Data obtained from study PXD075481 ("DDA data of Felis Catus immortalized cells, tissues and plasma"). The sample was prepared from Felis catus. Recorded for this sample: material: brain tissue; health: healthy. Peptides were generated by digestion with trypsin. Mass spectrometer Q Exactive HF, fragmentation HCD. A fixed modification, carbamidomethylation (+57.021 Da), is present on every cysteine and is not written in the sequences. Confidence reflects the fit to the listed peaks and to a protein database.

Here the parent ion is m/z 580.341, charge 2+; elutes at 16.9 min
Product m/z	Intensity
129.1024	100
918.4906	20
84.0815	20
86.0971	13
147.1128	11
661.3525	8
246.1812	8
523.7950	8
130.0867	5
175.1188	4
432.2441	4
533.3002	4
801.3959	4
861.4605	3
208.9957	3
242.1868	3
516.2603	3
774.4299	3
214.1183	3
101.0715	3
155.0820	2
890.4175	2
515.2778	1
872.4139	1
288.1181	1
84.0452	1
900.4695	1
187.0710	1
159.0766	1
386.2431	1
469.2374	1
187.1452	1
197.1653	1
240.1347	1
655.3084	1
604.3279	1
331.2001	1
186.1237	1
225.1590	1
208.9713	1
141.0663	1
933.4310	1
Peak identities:
mz,ion
84.0452,immonium E-H2O
84.0815,immonium K-NH3
86.0971,immonium L/I
129.1024,y1-H2O
130.0867,y1-NH3
147.1128,y1
225.1590,b2-NH3
242.1868,b2
246.1812,y2
288.1181,internal TGE
386.2431,b4
432.2441,y4
515.2778,y5-H2O
516.2603,y5-NH3
523.7950,y11^2
533.3002,y5
604.3279,y6
661.3525,y7
774.4299,y8
861.4605,y9
900.4695,y10-H2O
918.4906,y10
What it could be:
* IKGSLGATGEVK (very strong, 99%)
Chemical formula: C50H90N14O17
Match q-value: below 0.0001
Protein match: AHNAK nucleoprotein (AHNAK, A0ABI8ARF9)
Position in protein: 5382-5393
Neutral mass: 1158.667 Da